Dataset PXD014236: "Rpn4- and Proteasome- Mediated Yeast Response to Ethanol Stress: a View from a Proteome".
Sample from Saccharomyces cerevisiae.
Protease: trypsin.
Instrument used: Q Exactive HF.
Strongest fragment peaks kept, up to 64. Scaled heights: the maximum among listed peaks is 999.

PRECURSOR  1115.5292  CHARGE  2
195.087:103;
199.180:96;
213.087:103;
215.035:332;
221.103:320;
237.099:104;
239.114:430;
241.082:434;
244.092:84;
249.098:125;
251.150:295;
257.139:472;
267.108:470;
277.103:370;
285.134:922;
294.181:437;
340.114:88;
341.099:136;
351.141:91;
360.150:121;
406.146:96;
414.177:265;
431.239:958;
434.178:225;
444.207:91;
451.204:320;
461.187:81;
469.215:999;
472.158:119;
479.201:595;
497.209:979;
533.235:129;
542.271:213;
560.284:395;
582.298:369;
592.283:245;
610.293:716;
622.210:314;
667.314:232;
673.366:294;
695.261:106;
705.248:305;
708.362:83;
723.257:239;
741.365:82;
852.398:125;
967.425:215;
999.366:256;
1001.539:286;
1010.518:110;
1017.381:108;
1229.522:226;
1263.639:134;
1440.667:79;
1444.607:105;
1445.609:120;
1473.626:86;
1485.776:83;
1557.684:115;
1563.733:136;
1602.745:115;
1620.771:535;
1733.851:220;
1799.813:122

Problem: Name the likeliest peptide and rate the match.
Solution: SGNTHLGGQDFDTNLLEHFK
ID confidence: 99%
Next best: n/a

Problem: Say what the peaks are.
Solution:
469.215: a5
497.209: b5
431.239: y3
285.134: int HF
610.293: b6
479.201: b5-H2O
1620.771: y14
257.139: int HF-CO
267.108: int EH
294.181: y2
239.114: int TH
560.284: y4
582.298: a6
221.103: int TH-H2O
251.150: int HL
673.366: y5
1001.539: y8
414.177: int EHF
592.283: b6-H2O
667.314: b7
1229.522: b12
1733.851: y15
967.425: b10
542.271: y4-H2O
1563.733: y13
1263.639: y10
249.098: int EH-H2O
852.398: b9
1799.813: b17
360.150: b4
1445.609: b14 13C
1602.745: y14-H2O
1557.684: b15
1444.607: b14
444.207: int DTNL
244.092: int QD

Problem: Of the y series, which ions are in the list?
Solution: y2, y3, y4, y5, y8, y10, y13, y14 and y15.

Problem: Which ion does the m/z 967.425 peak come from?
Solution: You are looking at b10 at m/z 967.425, which corresponds to the first 10 residues (SGNTHLGGQD), charge 1+.

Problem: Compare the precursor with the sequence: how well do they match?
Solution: The m/z calculates to 1115.5298, so the error is -0.5 ppm.